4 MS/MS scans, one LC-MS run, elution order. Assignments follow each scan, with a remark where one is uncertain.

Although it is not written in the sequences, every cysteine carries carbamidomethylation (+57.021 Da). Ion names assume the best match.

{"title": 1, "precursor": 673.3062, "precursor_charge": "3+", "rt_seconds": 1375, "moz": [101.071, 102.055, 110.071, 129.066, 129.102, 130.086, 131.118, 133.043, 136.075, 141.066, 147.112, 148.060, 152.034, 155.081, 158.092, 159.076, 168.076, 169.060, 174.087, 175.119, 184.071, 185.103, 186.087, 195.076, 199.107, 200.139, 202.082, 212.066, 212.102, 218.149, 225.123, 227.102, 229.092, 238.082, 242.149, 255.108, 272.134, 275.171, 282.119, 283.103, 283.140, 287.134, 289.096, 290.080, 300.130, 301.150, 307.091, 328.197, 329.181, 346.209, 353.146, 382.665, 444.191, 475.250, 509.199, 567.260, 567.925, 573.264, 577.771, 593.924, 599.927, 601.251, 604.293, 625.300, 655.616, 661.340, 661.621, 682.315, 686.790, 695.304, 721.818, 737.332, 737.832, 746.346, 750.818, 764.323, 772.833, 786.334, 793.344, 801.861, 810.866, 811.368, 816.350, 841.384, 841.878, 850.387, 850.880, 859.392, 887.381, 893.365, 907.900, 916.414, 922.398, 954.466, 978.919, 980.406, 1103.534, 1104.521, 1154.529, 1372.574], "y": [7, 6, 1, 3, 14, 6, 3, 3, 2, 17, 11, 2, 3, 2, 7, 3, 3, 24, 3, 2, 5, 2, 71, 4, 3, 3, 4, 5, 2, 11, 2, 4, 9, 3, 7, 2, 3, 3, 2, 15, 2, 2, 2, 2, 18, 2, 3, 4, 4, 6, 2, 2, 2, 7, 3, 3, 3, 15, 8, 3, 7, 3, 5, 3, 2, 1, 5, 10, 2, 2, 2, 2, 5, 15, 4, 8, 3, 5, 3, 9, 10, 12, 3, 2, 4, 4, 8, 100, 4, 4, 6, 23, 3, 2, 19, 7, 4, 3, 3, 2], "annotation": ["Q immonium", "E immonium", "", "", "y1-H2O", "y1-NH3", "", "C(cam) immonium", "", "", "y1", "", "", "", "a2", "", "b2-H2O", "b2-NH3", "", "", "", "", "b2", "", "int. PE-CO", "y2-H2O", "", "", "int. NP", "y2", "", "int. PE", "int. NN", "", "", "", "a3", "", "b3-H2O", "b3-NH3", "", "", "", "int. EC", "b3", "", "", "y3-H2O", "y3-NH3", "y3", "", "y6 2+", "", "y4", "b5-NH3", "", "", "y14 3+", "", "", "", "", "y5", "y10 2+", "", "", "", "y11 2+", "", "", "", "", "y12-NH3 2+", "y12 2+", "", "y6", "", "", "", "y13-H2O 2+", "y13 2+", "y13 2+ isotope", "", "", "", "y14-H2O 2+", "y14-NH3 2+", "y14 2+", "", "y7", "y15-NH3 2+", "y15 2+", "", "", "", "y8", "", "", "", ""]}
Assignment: ANNPEQNRLSECEEQAK via the M+1 peak
Probability: 90%
Modified residues: only the fixed ones; Observed mass: 2016.897 Da (M+1 peak)

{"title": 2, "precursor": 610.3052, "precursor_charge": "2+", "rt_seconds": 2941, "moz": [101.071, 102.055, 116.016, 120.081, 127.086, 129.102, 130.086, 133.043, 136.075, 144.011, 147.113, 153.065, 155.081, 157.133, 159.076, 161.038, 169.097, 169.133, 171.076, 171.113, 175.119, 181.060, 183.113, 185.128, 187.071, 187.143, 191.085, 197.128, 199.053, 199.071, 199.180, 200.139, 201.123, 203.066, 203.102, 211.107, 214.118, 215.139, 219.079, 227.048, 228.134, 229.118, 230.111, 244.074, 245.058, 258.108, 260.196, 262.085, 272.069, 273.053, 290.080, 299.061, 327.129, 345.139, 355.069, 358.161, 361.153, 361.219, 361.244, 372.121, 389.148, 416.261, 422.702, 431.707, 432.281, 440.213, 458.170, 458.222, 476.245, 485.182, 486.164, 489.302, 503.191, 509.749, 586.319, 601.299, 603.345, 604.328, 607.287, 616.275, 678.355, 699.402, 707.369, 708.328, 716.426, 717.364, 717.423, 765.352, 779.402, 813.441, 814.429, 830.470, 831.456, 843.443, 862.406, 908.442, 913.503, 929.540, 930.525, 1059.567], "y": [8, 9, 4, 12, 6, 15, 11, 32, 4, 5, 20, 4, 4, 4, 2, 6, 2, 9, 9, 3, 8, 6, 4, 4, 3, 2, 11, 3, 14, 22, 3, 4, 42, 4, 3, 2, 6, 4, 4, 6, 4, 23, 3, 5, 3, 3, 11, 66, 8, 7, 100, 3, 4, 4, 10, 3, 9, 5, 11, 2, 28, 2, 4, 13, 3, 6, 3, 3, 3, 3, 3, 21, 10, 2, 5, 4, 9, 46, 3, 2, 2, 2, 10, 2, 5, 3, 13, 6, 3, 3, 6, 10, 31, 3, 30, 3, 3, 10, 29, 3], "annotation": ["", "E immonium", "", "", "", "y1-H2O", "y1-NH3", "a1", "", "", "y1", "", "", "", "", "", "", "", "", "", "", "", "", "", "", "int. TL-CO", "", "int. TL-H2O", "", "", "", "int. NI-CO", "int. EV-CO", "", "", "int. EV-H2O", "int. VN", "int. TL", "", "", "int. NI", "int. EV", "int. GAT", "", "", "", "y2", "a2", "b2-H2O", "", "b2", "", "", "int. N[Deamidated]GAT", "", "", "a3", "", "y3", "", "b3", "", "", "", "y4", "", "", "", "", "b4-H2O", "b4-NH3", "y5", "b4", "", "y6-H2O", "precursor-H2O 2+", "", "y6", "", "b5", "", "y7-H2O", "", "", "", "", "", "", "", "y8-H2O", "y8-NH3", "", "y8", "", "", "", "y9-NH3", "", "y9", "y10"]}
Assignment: CEVNIN[Deamidated]GATLK
Probability: 99%
Modified residues: deamidation on N6; Observed mass: 1218.596 Da

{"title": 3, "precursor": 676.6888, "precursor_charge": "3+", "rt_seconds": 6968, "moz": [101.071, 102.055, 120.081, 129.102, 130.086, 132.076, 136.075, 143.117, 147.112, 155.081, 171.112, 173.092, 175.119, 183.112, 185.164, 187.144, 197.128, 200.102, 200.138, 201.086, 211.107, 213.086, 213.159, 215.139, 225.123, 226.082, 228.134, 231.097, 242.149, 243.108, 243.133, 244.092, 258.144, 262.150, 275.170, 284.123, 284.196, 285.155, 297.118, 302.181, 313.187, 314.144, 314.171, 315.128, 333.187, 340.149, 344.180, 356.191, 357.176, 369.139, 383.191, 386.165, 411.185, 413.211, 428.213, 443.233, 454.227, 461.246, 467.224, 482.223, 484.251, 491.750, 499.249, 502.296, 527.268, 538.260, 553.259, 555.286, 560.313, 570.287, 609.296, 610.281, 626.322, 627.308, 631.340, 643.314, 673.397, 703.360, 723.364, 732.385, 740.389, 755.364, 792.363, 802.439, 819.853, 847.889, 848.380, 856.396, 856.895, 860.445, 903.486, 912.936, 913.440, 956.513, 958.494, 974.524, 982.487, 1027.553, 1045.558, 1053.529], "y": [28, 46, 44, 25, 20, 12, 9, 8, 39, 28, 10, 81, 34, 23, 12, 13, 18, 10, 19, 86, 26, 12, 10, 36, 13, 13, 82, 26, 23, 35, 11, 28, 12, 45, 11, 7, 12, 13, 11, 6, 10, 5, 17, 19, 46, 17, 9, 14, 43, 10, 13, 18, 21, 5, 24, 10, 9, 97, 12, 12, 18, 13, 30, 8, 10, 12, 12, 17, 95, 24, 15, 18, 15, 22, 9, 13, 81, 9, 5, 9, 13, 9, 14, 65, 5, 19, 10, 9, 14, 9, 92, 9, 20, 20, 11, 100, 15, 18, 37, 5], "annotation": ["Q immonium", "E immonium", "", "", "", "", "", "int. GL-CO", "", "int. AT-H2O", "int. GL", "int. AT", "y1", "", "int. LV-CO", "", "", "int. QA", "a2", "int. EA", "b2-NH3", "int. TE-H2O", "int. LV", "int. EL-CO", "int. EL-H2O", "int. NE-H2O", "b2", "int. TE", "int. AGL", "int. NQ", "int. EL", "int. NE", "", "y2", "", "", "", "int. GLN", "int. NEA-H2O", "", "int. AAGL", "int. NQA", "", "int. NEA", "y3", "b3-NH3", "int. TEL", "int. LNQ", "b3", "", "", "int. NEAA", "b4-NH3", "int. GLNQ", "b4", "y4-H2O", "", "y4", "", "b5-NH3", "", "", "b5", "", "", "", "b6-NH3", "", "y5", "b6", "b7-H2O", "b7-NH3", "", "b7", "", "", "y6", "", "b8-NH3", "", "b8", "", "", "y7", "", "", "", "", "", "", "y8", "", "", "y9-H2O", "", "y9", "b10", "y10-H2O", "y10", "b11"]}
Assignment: LNEAAAGLNQAATELVQASR via the M+1 peak
Probability: 90%
Modified residues: none; Observed mass: 2027.045 Da (M+1 peak)

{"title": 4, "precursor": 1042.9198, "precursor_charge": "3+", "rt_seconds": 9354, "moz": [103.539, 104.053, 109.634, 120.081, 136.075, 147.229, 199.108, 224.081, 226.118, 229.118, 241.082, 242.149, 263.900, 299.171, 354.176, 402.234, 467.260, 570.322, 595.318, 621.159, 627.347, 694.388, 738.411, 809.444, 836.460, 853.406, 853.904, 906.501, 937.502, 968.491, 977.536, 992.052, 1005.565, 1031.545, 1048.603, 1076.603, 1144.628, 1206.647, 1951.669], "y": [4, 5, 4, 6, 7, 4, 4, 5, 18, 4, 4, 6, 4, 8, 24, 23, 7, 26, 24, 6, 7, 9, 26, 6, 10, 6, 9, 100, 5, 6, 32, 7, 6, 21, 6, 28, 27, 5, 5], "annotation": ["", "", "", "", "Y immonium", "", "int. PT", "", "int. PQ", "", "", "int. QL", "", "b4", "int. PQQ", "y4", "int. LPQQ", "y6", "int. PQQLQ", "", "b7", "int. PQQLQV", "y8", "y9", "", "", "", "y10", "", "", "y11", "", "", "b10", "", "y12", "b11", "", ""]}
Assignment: AGGITQVQYILPTLPQQLQVAPAPAPAPGTK via the M+1 peak
Probability: 70%
Other contenders: AGGITQVQYILPTLPQQ[Deamidated]LQVAPAPAPAPGTK (confidence 10%); AGGITQVQYILPTLPQ[Deamidated]QLQVAPAPAPAPGTK (confidence 5%)
Observed mass: 3125.738 Da (M+1 peak)

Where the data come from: The sample derives from Homo sapiens. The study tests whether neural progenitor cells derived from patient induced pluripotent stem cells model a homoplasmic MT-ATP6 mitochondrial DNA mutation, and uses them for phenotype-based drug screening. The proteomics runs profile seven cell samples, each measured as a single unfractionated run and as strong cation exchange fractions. Sample conditions: method: strong cation exchange fractionation; extract: strong cation exchange peptide fraction; fraction: SCX fraction 3. Digestion of the proteins employed trypsin. Frag. method: HCD.